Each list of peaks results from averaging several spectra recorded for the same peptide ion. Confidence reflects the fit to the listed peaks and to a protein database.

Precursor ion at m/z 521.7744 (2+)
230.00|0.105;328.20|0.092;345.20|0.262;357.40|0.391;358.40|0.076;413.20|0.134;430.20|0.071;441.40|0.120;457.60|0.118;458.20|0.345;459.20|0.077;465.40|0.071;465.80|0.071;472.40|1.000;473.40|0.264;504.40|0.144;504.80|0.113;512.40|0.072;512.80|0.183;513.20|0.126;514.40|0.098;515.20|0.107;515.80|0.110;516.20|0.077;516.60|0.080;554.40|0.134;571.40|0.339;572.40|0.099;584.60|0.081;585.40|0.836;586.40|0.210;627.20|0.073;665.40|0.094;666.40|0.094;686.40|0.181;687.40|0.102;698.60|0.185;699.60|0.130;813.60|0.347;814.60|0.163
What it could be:
  DNDLIDPLK (very high, 99%)
Elemental formula: C45H75N11O17; Monoisotopic mass: 1041.5342 Da; Order not fixed by the main ion series: D1-N2, P7-K9
Explained peaks:
- b3-NH3, 328.20
- b3, 345.20
- y3, 357.40
- y3 13C, 358.40
- a4, 430.20
- b4, 458.20
- b4 13C, 459.20
- y4, 472.40
- y4 13C, 473.40
- precursor-H2O^2+, 512.80
- b5-NH3, 554.40
- b5, 571.40
- b5 13C, 572.40
- y5, 585.40
- y5 13C, 586.40
- b6, 686.40
- b6 13C, 687.40
- y6, 698.60
- y7, 813.60
- y7 13C, 814.60

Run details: Sample origin: Danio rerio. Fragmentation type: CID. Fragment m/z values are accurate only to about 0.5.